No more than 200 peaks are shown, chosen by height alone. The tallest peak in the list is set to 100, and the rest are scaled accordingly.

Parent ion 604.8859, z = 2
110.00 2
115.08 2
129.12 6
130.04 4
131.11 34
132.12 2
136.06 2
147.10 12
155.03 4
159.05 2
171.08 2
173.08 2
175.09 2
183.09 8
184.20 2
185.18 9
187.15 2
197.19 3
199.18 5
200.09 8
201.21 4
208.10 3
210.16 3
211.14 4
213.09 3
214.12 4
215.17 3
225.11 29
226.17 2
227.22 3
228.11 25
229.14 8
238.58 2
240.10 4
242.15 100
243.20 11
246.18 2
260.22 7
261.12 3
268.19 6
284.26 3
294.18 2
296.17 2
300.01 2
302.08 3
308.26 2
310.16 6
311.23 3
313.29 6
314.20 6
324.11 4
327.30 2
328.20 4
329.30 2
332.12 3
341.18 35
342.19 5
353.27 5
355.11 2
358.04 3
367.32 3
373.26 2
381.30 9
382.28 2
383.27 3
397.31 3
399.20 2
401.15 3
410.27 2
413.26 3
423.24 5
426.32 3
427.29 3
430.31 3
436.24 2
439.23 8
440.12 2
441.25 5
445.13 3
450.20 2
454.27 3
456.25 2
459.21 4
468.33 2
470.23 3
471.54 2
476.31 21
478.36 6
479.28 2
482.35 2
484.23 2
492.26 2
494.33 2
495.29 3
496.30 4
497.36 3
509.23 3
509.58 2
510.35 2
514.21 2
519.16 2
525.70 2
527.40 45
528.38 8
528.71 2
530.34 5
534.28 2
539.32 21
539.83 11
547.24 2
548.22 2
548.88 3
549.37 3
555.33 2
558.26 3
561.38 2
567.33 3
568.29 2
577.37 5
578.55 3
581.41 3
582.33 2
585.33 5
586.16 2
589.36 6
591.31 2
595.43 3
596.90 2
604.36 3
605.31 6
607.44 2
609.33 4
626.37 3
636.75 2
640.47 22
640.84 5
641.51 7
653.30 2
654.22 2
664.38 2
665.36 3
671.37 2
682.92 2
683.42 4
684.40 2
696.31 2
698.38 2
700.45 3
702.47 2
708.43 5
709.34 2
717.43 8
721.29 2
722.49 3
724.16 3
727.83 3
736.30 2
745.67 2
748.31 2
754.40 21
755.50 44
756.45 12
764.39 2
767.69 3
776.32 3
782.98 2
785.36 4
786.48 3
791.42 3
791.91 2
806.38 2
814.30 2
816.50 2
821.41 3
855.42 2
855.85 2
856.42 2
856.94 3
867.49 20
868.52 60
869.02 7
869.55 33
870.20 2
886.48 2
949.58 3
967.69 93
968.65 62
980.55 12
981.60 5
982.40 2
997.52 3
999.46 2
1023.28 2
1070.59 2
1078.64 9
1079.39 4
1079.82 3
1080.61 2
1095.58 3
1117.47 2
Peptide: IQVLDLPGIIK
Assignment confidence: 99%
Elemental formula: C57H101N13O15 | Theoretical neutral mass: 1207.7540 Da | Error: +2.7 ppm | Bonds covered: 8 of 10 | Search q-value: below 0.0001 | Protein match: Small GTP-binding protein (Nmar_0684, A9A491) | Protein positions: 112-122
Interpreted peaks: 129.12 is y1-18; 147.10 is y1; 214.12 is a2; 225.11 is b2-17; 242.15 is b2; 260.22 is y2; 313.29 is a3; 341.18 is b3; 413.26 is y4-17; 430.31 is y4; 454.27 is b4; 527.40 is y5; 528.38 is y5 13C; 539.32 is y10-18^2; 640.47 is y6; 665.36 is b6-17; 755.50 is y7; 756.45 is y7 13C; 868.52 is y8; 967.69 is y9; 968.65 is y9 13C; 1078.64 is y10-17

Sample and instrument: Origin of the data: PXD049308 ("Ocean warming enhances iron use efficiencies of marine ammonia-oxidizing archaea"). Organism(s): Nitrosopumilus maritimus SCM1. Sample conditions: strain: SCM1; material: whole cells; medium: trace metal clean medium with 1 mM ammonia. The sample was digested using trypsin. Acquisition instrument: Orbitrap Fusion. Fragment masses are of low resolution, good to about 0.5 m/z.